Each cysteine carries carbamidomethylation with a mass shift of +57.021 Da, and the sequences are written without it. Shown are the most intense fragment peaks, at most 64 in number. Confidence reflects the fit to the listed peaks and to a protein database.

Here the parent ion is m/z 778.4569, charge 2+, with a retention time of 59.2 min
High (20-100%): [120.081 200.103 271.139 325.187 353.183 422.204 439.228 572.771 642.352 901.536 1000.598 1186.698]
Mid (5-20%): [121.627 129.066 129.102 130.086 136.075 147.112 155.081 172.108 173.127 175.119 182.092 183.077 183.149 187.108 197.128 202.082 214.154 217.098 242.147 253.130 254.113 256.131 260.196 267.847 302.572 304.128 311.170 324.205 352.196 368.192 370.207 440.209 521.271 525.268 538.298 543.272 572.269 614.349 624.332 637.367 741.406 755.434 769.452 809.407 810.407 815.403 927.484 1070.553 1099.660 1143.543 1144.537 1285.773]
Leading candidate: QAAVSVVPSASSLVIK
Match confidence: 99%
Also possible: none
Chemical formula: C69H122N18O22
Calculated monoisotopic mass: 1554.8981 Da
Mass error: +0.7 ppm
Share of listed intensity explained: 58%
Bond coverage: 8 of 15
Protein match: 60S ribosomal protein L12 (ASPBRDRAFT_27974, A0A1L9UTF8)
Protein's organism: Aspergillus brasiliensis
Assigned peaks: {"y1-H2O+": 129.102, "y1-NH3+": 130.086, "y1+": 147.112, "a2+": 172.108, "b2-H2O+": 182.092, "b2-NH3+": 183.077, "internal VS": 187.108, "internal VP": 197.128, "b2+": 200.103, "internal AAV": 242.147, "b3-H2O+": 253.130, "b3-NH3+": 254.113, "internal PSA": 256.131, "y2+": 260.196, "b3+": 271.139, "b4-H2O+": 352.196, "b4-NH3+": 353.183, "b4+": 370.207, "b5-H2O+": 439.228, "b5-NH3+": 440.209, "b6-H2O+": 538.298, "internal PSASSL": 543.272, "b7-H2O+": 637.367, "parent-H2O++": 769.452, "y9+": 901.536, "y10+": 1000.598, "y11+": 1099.660, "y12+": 1186.698, "y13+": 1285.773}

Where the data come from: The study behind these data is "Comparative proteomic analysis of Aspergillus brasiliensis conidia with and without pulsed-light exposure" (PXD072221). Sample organism: Aspergillus brasiliensis CBS 101740. Conditions of this sample: strain: CBS 101740; material: conidia; treatment: pulsed light; dose: 1.24 J/cm2. Proteolysis was carried out with trypsin. Spectra were acquired on Q Exactive HF.